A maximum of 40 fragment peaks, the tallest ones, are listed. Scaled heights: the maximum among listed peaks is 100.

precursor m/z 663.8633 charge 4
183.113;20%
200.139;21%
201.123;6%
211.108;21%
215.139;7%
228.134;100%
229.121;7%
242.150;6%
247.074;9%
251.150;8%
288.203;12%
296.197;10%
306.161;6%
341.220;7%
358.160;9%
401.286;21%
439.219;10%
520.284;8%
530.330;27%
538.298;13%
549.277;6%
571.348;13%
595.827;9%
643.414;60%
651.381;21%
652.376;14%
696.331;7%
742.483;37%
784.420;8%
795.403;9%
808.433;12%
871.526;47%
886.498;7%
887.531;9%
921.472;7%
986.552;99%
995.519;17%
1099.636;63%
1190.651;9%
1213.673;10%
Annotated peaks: 288.203 = y2 +LR, 401.286 = y3 +L, 784.420 = y6 +MHD, 921.472 = y7 +H, 1190.651 = y10 +GVL, 595.827 = y10++, 652.376 = y11++ +L, 251.150 = b2 +HI, 538.298 = b5 +TSV, 651.381 = b6 +L, 520.284 = b5-H2O
What it could be: {"HITSVLVADGDQLLGVLHMHDLLR": "90%"}
Calculated monoisotopic mass: 2651.4217 Da | Intensity explained: 16% | Backbone bonds with an ion: 9 of 23 | Residues the ladder does not order: H1-I2, T3-V5, V7-L13, G15-L17, M19-D21, L23-R24

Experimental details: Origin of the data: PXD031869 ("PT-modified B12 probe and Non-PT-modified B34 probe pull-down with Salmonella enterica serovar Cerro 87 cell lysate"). The sample was prepared from Salmonella enterica subsp. enterica serovar Cerro. Pull-down of proteins from Salmonella enterica serovar Cerro 87 lysate using biotinylated DNA probes with or without phosphorothioate (PT) modification. The design compares proteins bound to the PT-modified probe (B12) with those bound to the non-PT probe (B34), which has the same sequence. Conditions of this sample: strain: Cerro 87; material: cell lysate pull-down; medium: LB; treatment: PT-modified DNA probe B12 pull-down. Cleavage enzyme: trypsin. Acquired on Q Exactive.